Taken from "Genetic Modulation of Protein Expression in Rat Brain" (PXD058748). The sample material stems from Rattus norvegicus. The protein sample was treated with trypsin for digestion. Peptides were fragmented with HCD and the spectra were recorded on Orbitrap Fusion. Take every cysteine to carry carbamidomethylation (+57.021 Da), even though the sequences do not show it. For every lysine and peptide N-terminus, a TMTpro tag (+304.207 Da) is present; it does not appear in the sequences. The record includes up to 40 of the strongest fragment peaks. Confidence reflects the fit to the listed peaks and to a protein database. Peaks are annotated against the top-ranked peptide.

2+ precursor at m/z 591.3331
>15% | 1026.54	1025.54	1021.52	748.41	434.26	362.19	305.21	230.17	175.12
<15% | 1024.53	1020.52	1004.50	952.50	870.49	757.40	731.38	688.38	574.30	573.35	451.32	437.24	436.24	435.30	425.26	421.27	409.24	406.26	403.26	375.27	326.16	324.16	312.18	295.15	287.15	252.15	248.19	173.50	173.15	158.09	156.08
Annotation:
175.12  y1 +R
312.18  y2 +H
425.26  y3 +I
748.41  y6 +PPE
434.26  b1 +E
757.40  b4 +PPE
870.49  b5 +I
158.09  y1-NH3
295.15  y2-NH3
731.38  y6-NH3
406.26  a1
324.16  PPE internal
437.24  PPEI internal
574.30  PPEIH internal
305.21  cleaved tag
Putative peptide: EPPEIHR
Estimated confidence: fairly confident, 95%
Modified residues: only the fixed ones; Elemental formula: C46[13C]7H85N13[15N]2O15; Calculated monoisotopic mass: 1180.6525 Da; Mass error: -0.7 ppm; Matched intensity: 51%; Backbone bonds with an ion: 4 of 6; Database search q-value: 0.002; Measured neutral mass: 1180.652 Da; Order taken from the database: P2-E4